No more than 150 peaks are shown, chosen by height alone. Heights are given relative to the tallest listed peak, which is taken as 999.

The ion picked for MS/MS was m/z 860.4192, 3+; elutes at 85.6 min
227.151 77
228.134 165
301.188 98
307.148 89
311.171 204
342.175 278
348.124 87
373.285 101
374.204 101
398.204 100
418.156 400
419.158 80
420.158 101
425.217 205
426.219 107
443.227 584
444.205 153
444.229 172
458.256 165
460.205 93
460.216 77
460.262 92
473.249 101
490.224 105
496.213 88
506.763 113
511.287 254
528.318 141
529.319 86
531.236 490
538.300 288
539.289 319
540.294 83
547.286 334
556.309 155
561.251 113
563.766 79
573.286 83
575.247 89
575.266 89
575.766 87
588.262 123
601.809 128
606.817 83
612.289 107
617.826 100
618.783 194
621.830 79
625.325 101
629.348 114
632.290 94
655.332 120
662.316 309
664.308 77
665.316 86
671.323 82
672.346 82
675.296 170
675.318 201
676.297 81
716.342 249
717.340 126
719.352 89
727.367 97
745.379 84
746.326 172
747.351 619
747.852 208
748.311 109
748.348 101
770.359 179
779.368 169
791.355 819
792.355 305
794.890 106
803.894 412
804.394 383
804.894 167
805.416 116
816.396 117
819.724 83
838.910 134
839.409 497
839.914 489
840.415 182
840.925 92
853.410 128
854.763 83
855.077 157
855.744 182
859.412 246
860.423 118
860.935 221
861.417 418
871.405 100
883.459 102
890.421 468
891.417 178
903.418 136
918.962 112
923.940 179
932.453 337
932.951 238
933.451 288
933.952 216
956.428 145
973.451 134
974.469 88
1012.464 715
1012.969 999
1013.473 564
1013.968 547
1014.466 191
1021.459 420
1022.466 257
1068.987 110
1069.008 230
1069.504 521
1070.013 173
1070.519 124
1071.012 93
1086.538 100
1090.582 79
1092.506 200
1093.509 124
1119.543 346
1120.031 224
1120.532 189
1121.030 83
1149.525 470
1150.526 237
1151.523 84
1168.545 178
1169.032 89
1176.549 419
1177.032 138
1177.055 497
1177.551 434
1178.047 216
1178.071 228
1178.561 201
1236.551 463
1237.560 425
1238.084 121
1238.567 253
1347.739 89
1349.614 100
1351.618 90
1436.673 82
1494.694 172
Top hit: NLNTLC[+57.0215]WAIGSISGAMVEDDEKR, probability 99%
PTMs: carbamidomethylation on C6; Elemental formula: C108H175N31O38S2; Calculated mass: 2578.2156 Da; Intensity explained: 67%; Cleavages seen: 18 of 22; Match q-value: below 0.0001; Residues the ladder does not order: N1-L2, D20-R23
Peak labels: y4 = 547.29, y5 = 662.32, y6 = 791.36, y7 = 890.42, y8 = 1021.46, y9 = 1092.51, y10 = 1149.53, y10++ = 575.27, y11 = 1236.55, y11++ = 618.78, y12++ = 675.32, y13 = 1436.67, y14++ = 747.35, y15++ = 803.89, y16++ = 839.41, y17++ = 932.45, y18++ = 1012.46, y19++ = 1069.01, y20++ = 1119.54, y21++ = 1176.55, b2 = 228.13, b3 = 342.18, b4 = 443.23, b5 = 556.31, b6 = 716.34, b8 = 973.45, b9 = 1086.54, y15-H2O++ = 794.89, y17-NH3++ = 923.94, b4-H2O = 425.22, b5-H2O = 538.30, b5-NH3 = 539.29, b8-NH3 = 956.43, b9-NH3 = 1069.50, a5 = 528.32, int(C[+57.0215]WA) = 418.16, int(LC[+57.0215]W) = 460.21, int(LC[+57.0215]WA) = 531.24, int(TLC[+57.0215]W) = 561.25, int(C[+57.0215]WA) isotope = 419.16, b4-H2O isotope = 426.22, b4 isotope = 444.23, a5 isotope = 529.32, b5-NH3 isotope = 540.29, y10++ isotope = 575.77, b6 isotope = 717.34, y14++ isotope = 747.85, y14++ 2nd isotope = 748.35, y6 isotope = 792.36, y15++ isotope = 804.39, y15++ 2nd isotope = 804.89, y16++ isotope = 839.91, y16++ 2nd isotope = 840.42, y7 isotope = 891.42, y17++ isotope = 932.95, y17++ 2nd isotope = 933.45, y17++ 3rd isotope = 933.95, y18++ isotope = 1012.97, y18++ 2nd isotope = 1013.47, y18++ 3rd isotope = 1013.97, y8 isotope = 1022.47, y9 isotope = 1093.51, y10 isotope = 1150.53, y10 2nd isotope = 1151.52, y21++ isotope = 1177.06, y21++ 2nd isotope = 1177.55, y21++ 3rd isotope = 1178.05, y11 isotope = 1237.56, y11 2nd isotope = 1238.57

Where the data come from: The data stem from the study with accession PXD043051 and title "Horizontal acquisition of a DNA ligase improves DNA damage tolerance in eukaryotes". The sample under study is from Adineta vaga. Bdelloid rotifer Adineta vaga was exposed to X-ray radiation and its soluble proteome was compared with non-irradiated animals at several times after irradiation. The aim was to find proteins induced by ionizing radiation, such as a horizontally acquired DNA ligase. Sample conditions: material: whole animal soluble protein extract. Proteins were proteolysed with trypsin. MS instrument: timsTOF Pro.